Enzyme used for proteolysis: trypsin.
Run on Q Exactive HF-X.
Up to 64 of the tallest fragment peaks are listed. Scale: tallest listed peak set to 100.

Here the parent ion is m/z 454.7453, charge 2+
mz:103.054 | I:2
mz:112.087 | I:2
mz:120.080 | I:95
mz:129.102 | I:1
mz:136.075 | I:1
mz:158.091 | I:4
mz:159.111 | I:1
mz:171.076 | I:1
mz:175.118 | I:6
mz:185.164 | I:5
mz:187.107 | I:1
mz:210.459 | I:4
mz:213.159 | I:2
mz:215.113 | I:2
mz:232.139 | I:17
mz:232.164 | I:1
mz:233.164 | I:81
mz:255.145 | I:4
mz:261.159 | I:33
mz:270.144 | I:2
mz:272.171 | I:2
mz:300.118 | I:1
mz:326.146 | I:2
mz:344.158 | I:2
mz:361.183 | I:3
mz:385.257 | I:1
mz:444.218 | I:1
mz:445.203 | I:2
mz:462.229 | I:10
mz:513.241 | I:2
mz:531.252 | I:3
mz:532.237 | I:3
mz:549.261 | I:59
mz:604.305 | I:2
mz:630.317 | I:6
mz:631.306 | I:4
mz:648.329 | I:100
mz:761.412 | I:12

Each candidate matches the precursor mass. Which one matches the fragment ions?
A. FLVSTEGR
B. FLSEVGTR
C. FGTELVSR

A.

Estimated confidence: 99%
Peak assignments: immonium R-NH3 at 112.087, immonium F at 120.080, y1-NH3 at 158.091, VS-CO internal at 159.111, y1 at 175.118, LV-CO internal at 185.164, VS internal at 187.107, LV internal at 213.159, y2-NH3 at 215.113, y2 at 232.139, a2 at 233.164, b2 at 261.159, y3-NH3 at 344.158, y3 at 361.183, y4-H2O at 444.218, y4-NH3 at 445.203, y4 at 462.229, y5-H2O at 531.252, y5-NH3 at 532.237, y5 at 549.261, y6-H2O at 630.317, y6-NH3 at 631.306, y6 at 648.329, y7 at 761.412